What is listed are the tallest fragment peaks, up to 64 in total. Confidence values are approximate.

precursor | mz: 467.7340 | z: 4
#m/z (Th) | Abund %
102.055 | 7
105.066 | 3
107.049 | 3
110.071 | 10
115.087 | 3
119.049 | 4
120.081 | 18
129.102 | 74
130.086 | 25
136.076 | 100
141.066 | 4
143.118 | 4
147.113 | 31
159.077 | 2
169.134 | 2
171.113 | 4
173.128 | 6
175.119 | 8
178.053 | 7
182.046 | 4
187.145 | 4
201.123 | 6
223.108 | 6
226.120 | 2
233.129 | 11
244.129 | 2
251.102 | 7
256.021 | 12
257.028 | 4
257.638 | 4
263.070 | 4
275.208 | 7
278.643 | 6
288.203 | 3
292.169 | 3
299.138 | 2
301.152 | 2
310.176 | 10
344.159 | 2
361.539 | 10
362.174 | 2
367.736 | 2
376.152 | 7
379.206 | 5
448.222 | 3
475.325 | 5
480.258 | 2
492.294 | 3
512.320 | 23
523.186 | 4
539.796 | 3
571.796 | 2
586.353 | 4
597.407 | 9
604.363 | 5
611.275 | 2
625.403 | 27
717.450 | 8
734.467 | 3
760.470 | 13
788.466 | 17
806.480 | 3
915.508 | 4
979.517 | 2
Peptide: YKSYSPYDM(ox)LESIKK
Estimated confidence: 99%
Mods: oxidation on M9; Theoretical neutral mass: 1866.9074 Da; Error: -0.2 ppm; Explained intensity: 50%; Observed mass: 1866.907 Da
Peak assignments: 136.076 imm(Y), 129.102 y1-H2O, 147.113 y1, 130.086 y1-NH3, 717.450 y6, 275.208 y2, 376.152 internal PYD, 102.055 imm(E), 475.325 y4, 604.363 y5, 523.186 internal PYDM(ox), 586.353 y5-H2O, 539.796 y9-CH4SO++, 292.169 b2, 362.174 b3-NH3, 979.517 y8, 611.275 b5-H2O, 571.796 y9++

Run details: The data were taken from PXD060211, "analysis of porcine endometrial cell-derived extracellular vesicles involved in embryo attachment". The material is from Sus scrofa domesticus. The sample: strain: primary endometrial cells; material: extracellular vesicles from cell culture medium; medium: DMEM without fetal bovine serum. The peptides come from proteins digested with trypsin. Mass spectrometer used: Q Exactive.